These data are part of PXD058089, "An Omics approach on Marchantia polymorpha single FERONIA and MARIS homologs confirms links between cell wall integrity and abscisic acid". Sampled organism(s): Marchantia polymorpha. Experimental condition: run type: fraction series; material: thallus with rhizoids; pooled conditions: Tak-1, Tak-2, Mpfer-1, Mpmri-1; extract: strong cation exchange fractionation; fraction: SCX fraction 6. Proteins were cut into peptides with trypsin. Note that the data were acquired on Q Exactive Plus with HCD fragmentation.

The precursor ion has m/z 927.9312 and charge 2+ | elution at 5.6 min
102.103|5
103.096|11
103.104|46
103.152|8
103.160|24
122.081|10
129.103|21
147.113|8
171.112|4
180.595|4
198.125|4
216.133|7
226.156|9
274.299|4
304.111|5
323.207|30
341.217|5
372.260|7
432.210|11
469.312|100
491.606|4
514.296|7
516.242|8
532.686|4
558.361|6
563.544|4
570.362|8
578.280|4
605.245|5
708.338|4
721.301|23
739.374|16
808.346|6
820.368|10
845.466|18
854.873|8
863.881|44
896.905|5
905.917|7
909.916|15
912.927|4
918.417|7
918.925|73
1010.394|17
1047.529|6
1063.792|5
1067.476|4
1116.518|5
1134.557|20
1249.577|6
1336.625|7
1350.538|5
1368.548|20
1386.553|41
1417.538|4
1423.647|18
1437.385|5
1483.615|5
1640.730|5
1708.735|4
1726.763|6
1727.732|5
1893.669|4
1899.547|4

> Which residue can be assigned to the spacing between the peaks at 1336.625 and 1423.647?
The spacing comes out at 87.022. That corresponds to serine (S), residue mass 87.032.

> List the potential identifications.
KSSESSDSSDSSTTPPKK
Match confidence: 99%

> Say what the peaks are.
129.10	y1-H2O
147.11	y1
198.13	b2-H2O
216.13	b2
226.16	int(PK)
323.21	int(PPK)
372.26	y3
432.21	b4
469.31	y4
570.36	y5
721.30	b7
808.35	b8
820.37	y16^2
845.47	y8
854.87	b17^2
863.88	y17^2
918.93	prec-H2O^2
1010.39	b10
1047.53	y10
1134.56	y11
1249.58	y12
1336.63	y13
1368.55	b14-H2O
1386.55	b14
1423.65	y14
1483.62	b15
1708.74	b17
1726.76	y17

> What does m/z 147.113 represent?
m/z 147.113 corresponds to y1, i.e. the last residue (K), charge 1+.